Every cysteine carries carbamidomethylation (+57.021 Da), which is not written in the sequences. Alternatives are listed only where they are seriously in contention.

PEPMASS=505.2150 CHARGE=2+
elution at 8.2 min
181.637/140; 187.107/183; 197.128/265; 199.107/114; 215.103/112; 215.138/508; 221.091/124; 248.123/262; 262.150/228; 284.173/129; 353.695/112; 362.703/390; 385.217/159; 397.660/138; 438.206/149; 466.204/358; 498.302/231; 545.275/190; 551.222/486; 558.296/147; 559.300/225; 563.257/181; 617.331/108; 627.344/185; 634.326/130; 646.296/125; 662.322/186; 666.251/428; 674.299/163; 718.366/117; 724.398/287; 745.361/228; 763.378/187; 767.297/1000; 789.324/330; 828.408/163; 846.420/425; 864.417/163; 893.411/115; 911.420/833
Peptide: EITDCESR [0.99]
Modified residues: only the fixed ones | Mass error: -2.7 ppm | Share of listed intensity explained: 26% | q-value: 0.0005 | From protein: V-type proton ATPase subunit a, Golgi isoform (STV1, P37296) | Location: 122-129 | Organism: Saccharomyces cerevisiae | Order not shown by the fragments: E1-I2, C5-E6, S7-R8
Identified fragments: 767.297 is y6, 215.138 is a2, 551.222 is y4, 666.251 is y5, 262.150 is y2

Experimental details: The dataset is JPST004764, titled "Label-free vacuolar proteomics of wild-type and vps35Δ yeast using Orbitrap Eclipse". The sample under study is from Saccharomyces cerevisiae. Conditions of this sample: strain: BY4741; material: isolated vacuoles; genotype: vps35 deletion; time: stationary phase. The enzyme used for digestion was trypsin. The peptide ions were fragmented by HCD; the mass spectrometer was Orbitrap Eclipse.